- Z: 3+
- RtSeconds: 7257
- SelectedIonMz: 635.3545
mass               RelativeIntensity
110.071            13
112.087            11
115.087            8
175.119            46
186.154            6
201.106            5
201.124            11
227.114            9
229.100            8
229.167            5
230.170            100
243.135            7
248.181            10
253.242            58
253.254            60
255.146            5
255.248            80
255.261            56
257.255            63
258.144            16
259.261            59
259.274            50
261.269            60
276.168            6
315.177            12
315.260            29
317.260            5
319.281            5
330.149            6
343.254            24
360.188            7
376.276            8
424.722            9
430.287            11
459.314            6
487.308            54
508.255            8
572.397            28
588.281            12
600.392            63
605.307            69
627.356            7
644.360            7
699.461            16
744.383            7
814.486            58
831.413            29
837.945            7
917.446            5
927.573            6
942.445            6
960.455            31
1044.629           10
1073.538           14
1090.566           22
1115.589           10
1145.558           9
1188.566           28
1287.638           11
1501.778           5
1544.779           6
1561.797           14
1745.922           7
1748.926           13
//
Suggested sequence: (+229.16)-LSGLVDLESRPMTTR, very high
Calculated mass: 1903.0400 Da | Precursor error: +0.9 ppm | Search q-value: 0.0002 | Taxon: Mytilus galloprovincialis | Measured neutral mass: 1903.042 Da | Order not shown by the fragments: S9-R10, M12-T13
Ion assignments:
  112.087 immonium R-NH3
  175.119 y(1)
  201.106 internal PM-CO
  229.100 internal PM
  230.170 whole tag
  243.135 internal LE
  258.144 internal SGL
  276.168 y(2)
  315.260 a(1)
  330.149 internal PMT
  343.254 b(1)
  360.188 y(3)-NH3
  424.722 y(7)^2
  430.287 b(2)
  459.314 a(3)
  487.308 b(3)
  508.255 y(4)
  572.397 a(4)
  588.281 y(5)-NH3
  600.392 b(4)
  605.307 y(5)
  699.461 b(5)
  744.383 y(6)-NH3
  814.486 b(6)
  831.413 y(7)-NH3
  927.573 b(7)
  960.455 y(8)-NH3
  1073.538 y(9)-NH3
  1090.566 y(9)
  1188.566 y(10)-NH3
  1287.638 y(11)-NH3
  1544.779 y(14)-NH3
  1561.797 y(14)

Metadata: Biological source: Mytilus galloprovincialis. Conditions of this sample: material: oocytes; multiplexed conditions: seawater control, DMSO 1.5 M, ethylene glycol 1.5 M, each cryoprotectant with flash freezing or monitored slow freezing; fraction: 6. Protein cleavage by trypsin. The mass spectrometer used for acquisition was LTQ Orbitrap Elite.